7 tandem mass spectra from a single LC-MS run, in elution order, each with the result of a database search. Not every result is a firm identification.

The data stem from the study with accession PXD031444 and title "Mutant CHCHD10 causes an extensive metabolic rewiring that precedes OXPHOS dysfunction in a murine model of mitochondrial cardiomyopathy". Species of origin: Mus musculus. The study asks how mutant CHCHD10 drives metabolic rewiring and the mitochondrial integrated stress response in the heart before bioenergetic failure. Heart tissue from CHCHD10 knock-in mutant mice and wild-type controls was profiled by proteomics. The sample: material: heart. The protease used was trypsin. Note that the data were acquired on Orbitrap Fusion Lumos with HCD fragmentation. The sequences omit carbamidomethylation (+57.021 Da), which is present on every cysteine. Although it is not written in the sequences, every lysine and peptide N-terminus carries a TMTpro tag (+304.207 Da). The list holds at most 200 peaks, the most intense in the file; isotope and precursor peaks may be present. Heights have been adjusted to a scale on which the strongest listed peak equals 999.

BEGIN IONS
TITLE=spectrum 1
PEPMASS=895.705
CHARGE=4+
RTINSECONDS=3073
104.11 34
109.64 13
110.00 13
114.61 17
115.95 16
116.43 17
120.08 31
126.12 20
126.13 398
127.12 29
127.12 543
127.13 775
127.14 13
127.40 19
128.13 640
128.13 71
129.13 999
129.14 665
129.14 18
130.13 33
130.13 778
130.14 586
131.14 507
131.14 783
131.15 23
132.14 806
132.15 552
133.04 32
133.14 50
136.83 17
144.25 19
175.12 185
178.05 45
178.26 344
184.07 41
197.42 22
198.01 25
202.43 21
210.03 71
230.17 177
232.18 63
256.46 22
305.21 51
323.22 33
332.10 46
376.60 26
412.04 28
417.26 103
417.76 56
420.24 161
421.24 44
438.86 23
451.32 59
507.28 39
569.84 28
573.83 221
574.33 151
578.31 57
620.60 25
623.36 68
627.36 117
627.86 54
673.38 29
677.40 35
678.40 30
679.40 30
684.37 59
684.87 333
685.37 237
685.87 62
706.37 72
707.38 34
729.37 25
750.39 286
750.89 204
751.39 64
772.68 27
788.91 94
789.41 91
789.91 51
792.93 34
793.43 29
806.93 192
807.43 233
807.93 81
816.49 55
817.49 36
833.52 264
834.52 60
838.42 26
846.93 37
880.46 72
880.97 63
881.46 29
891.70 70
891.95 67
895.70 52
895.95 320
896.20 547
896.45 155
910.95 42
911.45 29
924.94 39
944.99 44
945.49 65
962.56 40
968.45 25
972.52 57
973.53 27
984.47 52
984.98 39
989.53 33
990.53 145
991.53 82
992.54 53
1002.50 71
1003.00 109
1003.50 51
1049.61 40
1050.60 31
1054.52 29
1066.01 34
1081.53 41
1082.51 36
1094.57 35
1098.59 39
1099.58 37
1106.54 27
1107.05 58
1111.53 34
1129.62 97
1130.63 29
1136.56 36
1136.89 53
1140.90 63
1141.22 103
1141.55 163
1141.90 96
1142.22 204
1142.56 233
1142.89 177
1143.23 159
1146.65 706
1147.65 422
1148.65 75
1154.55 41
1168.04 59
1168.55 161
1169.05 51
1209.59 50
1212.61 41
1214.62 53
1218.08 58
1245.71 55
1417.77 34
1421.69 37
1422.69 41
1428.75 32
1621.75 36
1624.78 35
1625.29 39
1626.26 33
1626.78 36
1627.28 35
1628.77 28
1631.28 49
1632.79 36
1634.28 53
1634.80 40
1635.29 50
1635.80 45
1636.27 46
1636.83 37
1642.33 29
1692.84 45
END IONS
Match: DSAQKDDMIFEDCGNVPSEPKER [high, 99%]
Matched intensity: 72%
Bonds covered: 19 of 22
Fragment ions: 129.13 reporter, 132.14 reporter, 131.14 reporter, 130.13 reporter, 127.13 reporter, 1146.65 y7+, 129.14 reporter, 128.13 reporter, 130.14 reporter, 132.15 reporter, 127.12 reporter, 131.14 reporter, 1147.65 y7+ iso1, 126.13 reporter, 684.87 b7++, 750.39 b8++, 833.52 y4+, 685.37 b7++ iso1, 807.43 b9++ iso1, 573.83 y7++, 750.89 b8++ iso1, 806.93 b9++, 175.12 y1+, 1168.55 b15++ iso1, 420.24 b1+, 574.33 y7++ iso1, 627.36 b6++, 1003.00 b12++ iso1, 417.26 y4++, 1129.62 y7-NH3+, 788.91 y11++, 789.41 y11++ iso1, 807.93 b9++ iso2, 1148.65 y7+ iso2, 880.46 b10++, 706.37 b4+, 1002.50 b12++, 128.13 reporter, 623.36 y8++, 945.49 b11++ iso1, 751.39 b8++ iso2, 880.97 b10++ iso1, 685.87 b7++ iso2, 834.52 y4+ iso1, 1168.04 b15++, 1107.05 y16++ iso1, 578.31 b3+, 417.76 y4++ iso1, 816.49 y4-NH3+, 1245.71 y8+, 627.86 b6++ iso1, 984.47 y14++, 895.70 prec++++, 1003.50 b12++ iso2, 789.91 y11++ iso2, 1169.05 b15++ iso2, 305.21 cleaved tag, 133.14 reporter, 332.10 internal CGN, 421.24 b1+ iso1, 944.99 b11++, 910.95 y13++, 1049.61 y6+, 962.56 y5+, 984.98 y14++ iso1, 507.28 b2+, 1082.51 b13++, 817.49 y4-NH3+ iso1, 707.38 b4+ iso1, 130.13 reporter, 133.04 Imm-C(cam), 120.08 Imm-F, 1050.60 y6+ iso1, 1130.63 y7-NH3+ iso1, 127.12 reporter, 911.45 y13++ iso1, 569.84 b5++, 1106.54 y16++, 131.15 reporter, 126.12 reporter, 129.14 reporter, 127.14 reporter

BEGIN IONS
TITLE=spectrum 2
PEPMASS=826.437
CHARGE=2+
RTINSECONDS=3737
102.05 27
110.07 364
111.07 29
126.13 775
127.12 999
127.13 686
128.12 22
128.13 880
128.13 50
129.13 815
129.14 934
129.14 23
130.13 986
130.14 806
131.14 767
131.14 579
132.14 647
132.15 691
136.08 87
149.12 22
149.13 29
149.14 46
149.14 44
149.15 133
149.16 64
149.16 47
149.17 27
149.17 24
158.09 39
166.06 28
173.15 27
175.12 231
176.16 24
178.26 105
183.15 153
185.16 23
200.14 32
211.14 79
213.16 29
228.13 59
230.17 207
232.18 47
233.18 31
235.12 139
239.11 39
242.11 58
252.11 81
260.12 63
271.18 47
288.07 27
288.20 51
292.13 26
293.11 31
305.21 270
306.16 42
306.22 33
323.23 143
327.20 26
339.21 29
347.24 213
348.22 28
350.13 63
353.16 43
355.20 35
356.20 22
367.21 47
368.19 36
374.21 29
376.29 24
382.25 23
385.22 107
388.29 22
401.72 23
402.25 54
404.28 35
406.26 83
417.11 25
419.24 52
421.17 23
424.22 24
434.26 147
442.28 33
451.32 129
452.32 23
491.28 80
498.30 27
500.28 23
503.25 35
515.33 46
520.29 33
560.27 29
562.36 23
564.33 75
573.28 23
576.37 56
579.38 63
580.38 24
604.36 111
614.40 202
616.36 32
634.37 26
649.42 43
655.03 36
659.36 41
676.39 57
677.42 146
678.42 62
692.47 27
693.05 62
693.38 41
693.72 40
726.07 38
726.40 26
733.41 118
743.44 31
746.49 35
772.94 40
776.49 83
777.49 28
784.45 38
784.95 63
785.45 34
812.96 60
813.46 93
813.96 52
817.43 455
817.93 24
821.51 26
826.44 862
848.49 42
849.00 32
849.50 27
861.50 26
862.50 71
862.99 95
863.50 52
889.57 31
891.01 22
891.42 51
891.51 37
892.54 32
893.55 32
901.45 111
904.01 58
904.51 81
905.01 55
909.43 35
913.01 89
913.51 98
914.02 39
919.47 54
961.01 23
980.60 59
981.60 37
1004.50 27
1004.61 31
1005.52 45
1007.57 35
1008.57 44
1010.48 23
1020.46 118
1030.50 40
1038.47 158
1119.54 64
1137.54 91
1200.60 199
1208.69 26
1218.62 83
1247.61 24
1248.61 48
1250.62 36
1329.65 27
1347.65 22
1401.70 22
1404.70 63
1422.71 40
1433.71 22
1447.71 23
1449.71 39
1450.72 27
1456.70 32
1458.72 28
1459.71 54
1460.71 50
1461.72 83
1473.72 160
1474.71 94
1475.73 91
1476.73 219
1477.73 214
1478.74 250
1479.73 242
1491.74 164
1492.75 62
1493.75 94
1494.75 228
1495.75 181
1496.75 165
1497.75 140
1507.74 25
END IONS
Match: ADLEM(ox)QIENLR [medium, 70%]; alternatively another sequence or form [very low, 30%]
Fragment ions: 127.12 reporter, 130.13 reporter, 129.14 reporter, 128.13 reporter, 826.44 prec++, 129.13 reporter, 130.14 reporter, 126.13 reporter, 131.14 reporter, 132.15 reporter, 127.13 reporter, 132.14 reporter, 131.14 reporter, 817.43 prec-H2O++, 305.21 cleaved tag, 175.12 y1+, 733.41 b4+, 604.36 b3+, 901.45 y7-H2O+, 385.22 y3-NH3+, 491.28 b2+, 576.37 a3+, 402.25 y3+, 919.47 y7+, 288.20 y2+, 128.13 reporter, 271.18 y2-NH3+, 1030.50 y8-H2O+, 158.09 y1-NH3+, 1250.62 b8+, 306.22 cleaved tag iso1, 102.05 Imm-E, 817.93 prec-H2O++ iso1, 129.14 reporter, 1347.65 b9-NH3+

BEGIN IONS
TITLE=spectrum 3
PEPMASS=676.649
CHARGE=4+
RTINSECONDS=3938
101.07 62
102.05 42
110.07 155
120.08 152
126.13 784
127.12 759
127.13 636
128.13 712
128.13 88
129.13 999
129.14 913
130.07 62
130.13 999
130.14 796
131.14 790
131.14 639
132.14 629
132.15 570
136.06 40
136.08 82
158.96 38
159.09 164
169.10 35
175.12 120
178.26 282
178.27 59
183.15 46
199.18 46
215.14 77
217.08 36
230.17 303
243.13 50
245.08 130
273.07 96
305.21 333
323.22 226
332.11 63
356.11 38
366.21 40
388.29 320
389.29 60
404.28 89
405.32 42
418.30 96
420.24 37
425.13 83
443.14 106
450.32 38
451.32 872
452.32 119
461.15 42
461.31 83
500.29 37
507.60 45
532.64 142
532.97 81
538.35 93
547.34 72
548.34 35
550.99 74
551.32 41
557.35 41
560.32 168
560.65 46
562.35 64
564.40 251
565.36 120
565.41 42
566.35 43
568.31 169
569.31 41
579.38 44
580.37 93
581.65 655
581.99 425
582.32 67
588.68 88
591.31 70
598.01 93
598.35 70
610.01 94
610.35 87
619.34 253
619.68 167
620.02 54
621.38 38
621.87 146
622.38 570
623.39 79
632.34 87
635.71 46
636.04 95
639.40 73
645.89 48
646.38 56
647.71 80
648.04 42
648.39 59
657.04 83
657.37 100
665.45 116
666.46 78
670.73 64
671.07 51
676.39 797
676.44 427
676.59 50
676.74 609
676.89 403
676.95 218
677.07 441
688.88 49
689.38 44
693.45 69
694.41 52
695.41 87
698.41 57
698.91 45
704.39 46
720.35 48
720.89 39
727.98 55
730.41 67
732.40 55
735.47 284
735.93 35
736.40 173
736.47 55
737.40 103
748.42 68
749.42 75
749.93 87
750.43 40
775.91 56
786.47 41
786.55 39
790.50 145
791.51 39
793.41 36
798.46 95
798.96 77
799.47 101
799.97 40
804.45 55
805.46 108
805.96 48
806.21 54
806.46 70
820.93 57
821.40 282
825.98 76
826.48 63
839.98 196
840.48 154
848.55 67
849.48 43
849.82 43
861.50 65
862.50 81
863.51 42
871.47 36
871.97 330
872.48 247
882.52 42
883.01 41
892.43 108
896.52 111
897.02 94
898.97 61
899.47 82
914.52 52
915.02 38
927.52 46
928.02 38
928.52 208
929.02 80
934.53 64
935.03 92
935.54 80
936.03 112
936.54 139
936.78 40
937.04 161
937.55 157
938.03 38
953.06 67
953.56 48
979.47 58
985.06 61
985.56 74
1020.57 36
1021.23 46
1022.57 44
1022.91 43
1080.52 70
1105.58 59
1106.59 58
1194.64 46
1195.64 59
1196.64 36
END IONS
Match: VKDRDEFPM(ox)ILIGNK [fairly high, 95%]
Matched intensity: 52%
Bonds covered: 9 of 14
Fragment ions: 129.13 reporter, 130.13 reporter, 129.14 reporter, 451.32 y1+, 130.14 reporter, 131.14 reporter, 126.13 reporter, 127.12 reporter, 128.13 reporter, 581.65 b9+++, 131.14 reporter, 127.13 reporter, 132.14 reporter, 622.38 y3+, 132.15 reporter, 581.99 b9+++ iso1, 305.21 cleaved tag, 871.97 b9++, 735.47 y4+, 619.34 b10+++, 872.48 b9++ iso1, 928.52 b10++, 619.68 b10+++ iso1, 120.08 Imm-F, 532.64 b8+++, 565.36 y2+, 452.32 y1+ iso1, 657.37 b11+++ iso1, 798.46 b8++, 404.28 b1+, 128.13 reporter, 749.93 b7++, 657.04 b11+++, 532.97 b8+++ iso1, 929.02 b10++ iso1, 623.39 y3+ iso1, 798.96 b8++ iso1, 985.56 b11++ iso1, 848.55 y5+, 582.32 b9+++ iso2, 985.06 b11++, 736.47 y4+ iso1, 620.02 b10+++ iso2, 102.05 Imm-E, 750.43 b7++ iso1, 500.29 b7+++, 548.34 y2-NH3+

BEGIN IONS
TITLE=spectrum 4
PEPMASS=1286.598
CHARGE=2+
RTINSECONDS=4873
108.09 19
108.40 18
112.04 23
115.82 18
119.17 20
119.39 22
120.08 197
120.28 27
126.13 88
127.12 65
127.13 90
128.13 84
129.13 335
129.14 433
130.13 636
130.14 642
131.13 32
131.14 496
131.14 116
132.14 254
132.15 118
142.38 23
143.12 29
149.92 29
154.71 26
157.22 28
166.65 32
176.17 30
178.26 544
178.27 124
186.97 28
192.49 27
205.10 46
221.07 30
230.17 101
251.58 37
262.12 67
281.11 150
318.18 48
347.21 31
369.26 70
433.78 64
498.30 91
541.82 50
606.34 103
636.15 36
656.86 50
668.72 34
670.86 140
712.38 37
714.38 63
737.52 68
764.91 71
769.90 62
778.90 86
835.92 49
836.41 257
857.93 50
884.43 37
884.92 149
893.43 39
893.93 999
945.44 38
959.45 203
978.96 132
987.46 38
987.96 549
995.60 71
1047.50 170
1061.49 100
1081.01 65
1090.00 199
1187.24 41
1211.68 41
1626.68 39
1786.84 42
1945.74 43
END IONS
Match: KEESEESEDDMGFGLFD [high, 99%]
Matched intensity: 72%
Bonds covered: 11 of 16
Fragment ions: 893.93 b10++, 130.14 reporter, 130.13 reporter, 987.96 b12++, 131.14 reporter, 129.14 reporter, 129.13 reporter, 836.41 b9++, 132.14 reporter, 959.45 b11++, 1090.00 b14++, 120.08 Imm-F, 281.11 y2+, 884.92 b10-H2O++, 978.96 b12-H2O++, 132.15 reporter, 131.14 reporter, 1061.49 b13++, 127.13 reporter, 126.13 reporter, 778.90 b8++, 128.13 reporter, 995.60 b3+, 737.52 b1+, 262.12 internal GFG, 127.12 reporter, 769.90 b8-H2O++, 318.18 internal FGL, 205.10 internal GF, 1786.84 b10+, 1211.68 b5+, 131.13 reporter

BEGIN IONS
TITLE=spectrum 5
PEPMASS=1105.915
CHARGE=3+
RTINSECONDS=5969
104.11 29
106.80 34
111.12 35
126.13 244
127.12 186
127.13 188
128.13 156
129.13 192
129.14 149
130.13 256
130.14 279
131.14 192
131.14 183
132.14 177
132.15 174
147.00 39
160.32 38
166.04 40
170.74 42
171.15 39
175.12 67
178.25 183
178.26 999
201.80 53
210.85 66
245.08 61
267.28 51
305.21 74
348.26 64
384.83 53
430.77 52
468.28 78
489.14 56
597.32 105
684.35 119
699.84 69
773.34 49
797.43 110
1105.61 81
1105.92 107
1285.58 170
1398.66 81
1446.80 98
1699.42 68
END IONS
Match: YESIDEDELLASLSPEELKELER [fairly high, 90%]
Matched intensity: 62%
Bonds covered: 8 of 22
Fragment ions: 130.14 reporter, 130.13 reporter, 126.13 reporter, 129.13 reporter, 131.14 reporter, 127.13 reporter, 127.12 reporter, 131.14 reporter, 132.14 reporter, 132.15 reporter, 1285.58 b8+, 128.13 reporter, 129.14 reporter, 684.35 b3+, 797.43 b4+, 1105.92 prec+++, 597.32 b2+, 1446.80 y9+, 1398.66 b9+, 468.28 b1+, 305.21 cleaved tag, 175.12 y1+, 489.14 internal DEDE

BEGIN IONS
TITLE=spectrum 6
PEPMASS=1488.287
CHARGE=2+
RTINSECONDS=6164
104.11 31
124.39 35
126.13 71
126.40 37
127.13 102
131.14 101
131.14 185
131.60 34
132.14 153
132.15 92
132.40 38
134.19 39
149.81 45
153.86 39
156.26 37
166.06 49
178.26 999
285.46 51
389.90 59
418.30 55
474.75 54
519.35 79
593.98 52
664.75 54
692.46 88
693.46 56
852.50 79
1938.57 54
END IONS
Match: LTWFSPEDDGGSPITNYVIQK [low, 60%]; alternatively another sequence or form [low, 40%]
Fragment ions: 131.14 reporter, 132.14 reporter, 127.13 reporter, 131.14 reporter, 132.15 reporter, 692.46 y3+, 852.50 b4+, 519.35 b2+, 126.13 reporter, 693.46 y3+ iso1, 418.30 b1+

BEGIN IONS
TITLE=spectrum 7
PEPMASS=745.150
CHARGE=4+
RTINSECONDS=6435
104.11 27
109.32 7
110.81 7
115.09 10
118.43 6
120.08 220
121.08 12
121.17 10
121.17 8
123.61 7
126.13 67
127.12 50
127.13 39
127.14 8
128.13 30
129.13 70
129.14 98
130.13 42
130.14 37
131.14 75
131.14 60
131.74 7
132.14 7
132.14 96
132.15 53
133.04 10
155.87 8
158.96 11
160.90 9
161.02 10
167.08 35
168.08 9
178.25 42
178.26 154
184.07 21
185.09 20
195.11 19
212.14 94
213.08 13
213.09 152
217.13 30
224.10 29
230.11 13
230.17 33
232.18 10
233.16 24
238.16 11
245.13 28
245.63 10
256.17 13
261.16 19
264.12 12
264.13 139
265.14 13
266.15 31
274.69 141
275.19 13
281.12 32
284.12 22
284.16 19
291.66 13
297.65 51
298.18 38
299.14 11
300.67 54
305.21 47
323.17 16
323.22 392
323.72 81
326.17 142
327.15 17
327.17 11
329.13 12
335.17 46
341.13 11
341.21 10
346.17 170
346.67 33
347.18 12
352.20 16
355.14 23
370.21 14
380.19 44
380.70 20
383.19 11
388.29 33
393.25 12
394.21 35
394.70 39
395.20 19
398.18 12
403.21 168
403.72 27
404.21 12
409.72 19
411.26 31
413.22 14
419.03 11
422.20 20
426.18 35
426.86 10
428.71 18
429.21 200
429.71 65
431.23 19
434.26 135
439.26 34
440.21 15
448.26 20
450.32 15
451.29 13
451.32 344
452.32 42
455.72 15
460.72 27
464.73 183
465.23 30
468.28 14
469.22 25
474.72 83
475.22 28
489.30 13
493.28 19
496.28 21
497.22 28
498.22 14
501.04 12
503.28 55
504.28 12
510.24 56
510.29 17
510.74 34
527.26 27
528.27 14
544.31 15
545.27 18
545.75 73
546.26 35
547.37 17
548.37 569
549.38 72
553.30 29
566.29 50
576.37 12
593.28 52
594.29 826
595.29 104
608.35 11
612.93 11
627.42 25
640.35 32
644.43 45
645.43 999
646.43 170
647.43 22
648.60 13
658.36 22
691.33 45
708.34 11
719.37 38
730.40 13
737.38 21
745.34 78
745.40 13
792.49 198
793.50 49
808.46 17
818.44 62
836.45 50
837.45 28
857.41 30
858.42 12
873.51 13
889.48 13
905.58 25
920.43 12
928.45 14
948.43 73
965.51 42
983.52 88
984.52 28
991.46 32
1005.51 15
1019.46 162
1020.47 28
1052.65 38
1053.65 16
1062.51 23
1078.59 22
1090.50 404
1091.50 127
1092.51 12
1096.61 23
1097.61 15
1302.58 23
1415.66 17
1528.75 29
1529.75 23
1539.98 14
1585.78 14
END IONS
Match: ECPPCAAPDLLGGPSVFIFPPK [high, 99%]
Matched intensity: 65%
Bonds covered: 16 of 21
Fragment ions: 645.43 y3+, 594.29 b2+, 548.37 y2+, 1090.50 b7+, 323.22 y3++, 451.32 y1+, 120.08 Imm-F, 792.49 y4+, 646.43 y3+ iso1, 1019.46 b6+, 213.09 internal PD, 326.17 internal PDL, 274.69 y2++, 434.26 b1+, 1091.50 b7+ iso1, 595.29 b2+ iso1, 129.14 reporter, 132.14 reporter, 323.72 y3++ iso1, 131.14 reporter, 948.43 b5+, 549.38 y2+ iso1, 129.13 reporter, 126.13 reporter, 131.14 reporter, 132.15 reporter, 127.12 reporter, 566.29 a2+, 793.50 y4+ iso1, 305.21 cleaved tag, 691.33 b3+, 452.32 y1+ iso1, 130.13 reporter, 127.13 reporter, 1052.65 y6+, 130.14 reporter, 167.08 internal PS-H2O, 426.18 internal PPCA, 439.26 internal PDLL, 991.46 a6+, 266.15 internal PSV-H2O, 128.13 reporter, 217.13 internal FP-CO, 1528.75 b11+, 553.30 internal PDLLGG, 497.22 internal PPCAA, 1020.47 b6+ iso1, 245.13 internal FP, 627.42 y3-H2O+, 905.58 y5+, 233.16 internal FI-CO, 1529.75 b11+ iso1, 355.14 internal CPP, 1302.58 b9+, 1062.51 a7+, 284.12 internal APD, 647.43 y3+ iso2, 496.28 internal PDLLG, 185.09 internal PS, 261.16 internal FI, 431.23 internal PSVF, 284.16 internal PSV, 195.11 internal PP, 1415.66 b10+, 1053.65 y6+ iso1, 544.31 internal PSVFI, 498.22 internal PPCAA iso1, 1585.78 b12+, 275.19 y2++ iso1, 1092.51 b7+ iso2, 920.43 a5+, 121.08 Imm-F iso1, 329.13 internal PCA, 299.14 internal GGPS, 327.17 internal PDL iso1, 133.04 Imm-C(cam), 168.08 internal PS-H2O iso1, 127.14 reporter, 132.14 reporter